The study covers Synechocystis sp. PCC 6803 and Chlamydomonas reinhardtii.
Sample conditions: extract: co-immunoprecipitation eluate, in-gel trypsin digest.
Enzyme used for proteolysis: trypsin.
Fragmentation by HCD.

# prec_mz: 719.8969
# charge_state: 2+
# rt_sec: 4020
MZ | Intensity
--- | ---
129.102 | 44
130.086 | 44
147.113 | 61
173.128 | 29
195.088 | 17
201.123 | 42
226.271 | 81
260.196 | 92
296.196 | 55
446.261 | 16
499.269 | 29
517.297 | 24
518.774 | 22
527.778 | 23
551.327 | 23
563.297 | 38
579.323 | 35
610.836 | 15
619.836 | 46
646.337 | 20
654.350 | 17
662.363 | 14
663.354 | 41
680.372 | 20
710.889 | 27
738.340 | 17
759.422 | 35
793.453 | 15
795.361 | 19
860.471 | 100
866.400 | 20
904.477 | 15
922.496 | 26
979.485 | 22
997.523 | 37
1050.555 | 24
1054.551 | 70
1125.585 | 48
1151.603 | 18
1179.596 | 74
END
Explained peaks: y1 +K (147.113), y2 +I (260.196), y4 +GE (446.261), y5 +A (517.297), y6 +E (646.337), y7 +I (759.422), y8 +T (860.471), y9 +H (997.523), y9^2 (499.269), y10 +G (1054.551), y10^2 (527.778), y11 +A (1125.585), y11^2 (563.297), y12^2 +L (619.836), y13^2 +S (663.354), b2 +LS (201.123), b6 (579.323), b7 +T (680.372), b8 +I (793.453), b9 +E (922.496), b11 +AG (1050.555), b12 +E (1179.596), y1-H2O (129.102), y1-NH3 (130.086), y10-H2O^2 (518.774), y12-H2O^2 (610.836), y13-H2O^2 (654.350), b3-H2O (296.196), b7-H2O (662.363), b9-H2O (904.477), a2 (173.128), a6 (551.327), a12 (1151.603), parent-H2O^2 (710.889), int GH (195.088)
Suggested sequence: LSLAGHTIEAGEIK - secure, 99%
Elemental formula: C63H107N17O21
Precursor error: -2.4 ppm
Intensity explained: 89%
Bonds covered: 13 of 13
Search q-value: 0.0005
Organism: Chlamydomonas reinhardtii
Precursor neutral mass: 1437.779 Da
Cleavage: one end was not made by the enzyme
Order not shown by the fragments: none